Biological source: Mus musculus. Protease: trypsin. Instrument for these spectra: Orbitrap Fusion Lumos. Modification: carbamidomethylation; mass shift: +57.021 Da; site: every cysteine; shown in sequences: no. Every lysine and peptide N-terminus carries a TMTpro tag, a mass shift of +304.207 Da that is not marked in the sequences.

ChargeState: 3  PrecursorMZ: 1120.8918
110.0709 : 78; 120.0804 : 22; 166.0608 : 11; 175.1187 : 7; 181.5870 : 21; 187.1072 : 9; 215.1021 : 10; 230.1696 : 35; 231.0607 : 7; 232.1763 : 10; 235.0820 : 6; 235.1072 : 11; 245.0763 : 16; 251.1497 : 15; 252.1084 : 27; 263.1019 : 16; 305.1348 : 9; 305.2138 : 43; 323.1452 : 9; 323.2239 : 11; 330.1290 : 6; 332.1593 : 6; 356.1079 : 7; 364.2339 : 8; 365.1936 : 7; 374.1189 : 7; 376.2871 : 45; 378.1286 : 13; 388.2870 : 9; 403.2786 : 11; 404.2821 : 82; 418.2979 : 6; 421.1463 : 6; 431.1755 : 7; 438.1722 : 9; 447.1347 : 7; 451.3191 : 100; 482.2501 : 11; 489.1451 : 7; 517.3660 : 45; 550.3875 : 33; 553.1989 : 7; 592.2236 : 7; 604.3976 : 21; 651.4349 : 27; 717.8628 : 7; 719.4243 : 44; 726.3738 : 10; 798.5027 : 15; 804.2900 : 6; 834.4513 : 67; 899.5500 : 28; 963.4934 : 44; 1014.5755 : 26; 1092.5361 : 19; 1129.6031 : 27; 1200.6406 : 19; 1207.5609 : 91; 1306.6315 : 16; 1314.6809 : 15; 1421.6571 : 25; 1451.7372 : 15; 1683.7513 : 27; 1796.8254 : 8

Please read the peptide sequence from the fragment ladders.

For the precursor at m/z 1120.8918 in charge state 3+, the neutral mass is 3359.654 Da.

y ladder (C-terminus first), start = water + proton (19.018):
y1 451.3191: +432.3013 = K(+304.21)
y2 550.3875: +99.0684 = V
y3 651.4349: +101.0474 = T
y4 798.5027: +147.0678 = F
y5 899.5500: +101.0473 = T
y6 1014.5755: +115.0255 = D
y7 1129.6031: +115.0276 = perhaps D
y8 1200.6406: +71.0375 = A
y9 1314.6809: +114.0403 = N
y10 1451.7372: +137.0563 = H
Subtract the last y ion from the whole peptide (MH+): 1908.92 = unidentified residues

The b ladder begins at 1.007 (a proton) and is read from the N-terminus:
b1 404.2821: +403.2748 = V with the terminal +304.21
b2 517.3660: +113.0839 = L/I
b3 604.3976: +87.0316 = S
b4 719.4243: +115.0267 = D
b5 834.4513: +115.0270 = D
b6 963.4934: +129.0421 = E
b7 1092.5361: +129.0427 = E
b8 1207.5609: +115.0248 = D
b9 1306.6315: +99.0706 = V
b10 1421.6571: +115.0256 = D
b12 1683.7513: +262.0942 = a gap consistent with D + F, or M + M
b13 1796.8254: +113.0741 = L/I

Between the cleavages of b 1796.8254 and y 1451.7372, by the precursor mass: 113.11 = L/I

Together the steps give VLSDDEEDVD(262.0942 Da)LLHNA(115.0276 Da)DTFTVK, with each open stretch written as its mass. L = Leu or Ile.

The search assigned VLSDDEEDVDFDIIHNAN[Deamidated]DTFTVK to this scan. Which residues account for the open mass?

- FD: calculated 262.095, observed 262.0942
- N[Deamidated]: calculated 115.027, observed 115.0276
Whole peptide: calculated 3359.654 Da, measured 3359.654.

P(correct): 99%
Fragment annotation: immonium H 110.0709 | immonium F 120.0804 | int. DV-28 187.1072 | int. DV 215.1021 | int. DD 231.0607 | int. DF-28 235.1072 | int. DE 245.0763 | int. IH 251.1497 | int. HN 252.1084 | int. DF 263.1019 | cleaved tag 305.2138 | int. HNA 323.1452 | int. DVD 330.1290 | int. DEE-18 356.1079 | int. IIH 364.2339 | int. IHN 365.1936 | int. DEE 374.1189 | a1 376.2871 | int. DFD 378.1286 | b1 404.2821 | int. LSDD 431.1755 | int. HNAN[Deamidated] 438.1722 | int. SDDE 447.1347 | y1 451.3191 | int. DDEE 489.1451 | b2 517.3660 | y2 550.3875 | b3 604.3976 | y3 651.4349 | y10-17^2 717.8628 | b4 719.4243 | y10^2 726.3738 | y4 798.5027 | b5 834.4513 | y5 899.5500 | b6 963.4934 | y6 1014.5755 | b7 1092.5361 | y7 1129.6031 | y8 1200.6406 | b8 1207.5609 | b9 1306.6315 | y9 1314.6809 | b10 1421.6571 | y10 1451.7372 | b12 1683.7513 | b13 1796.8254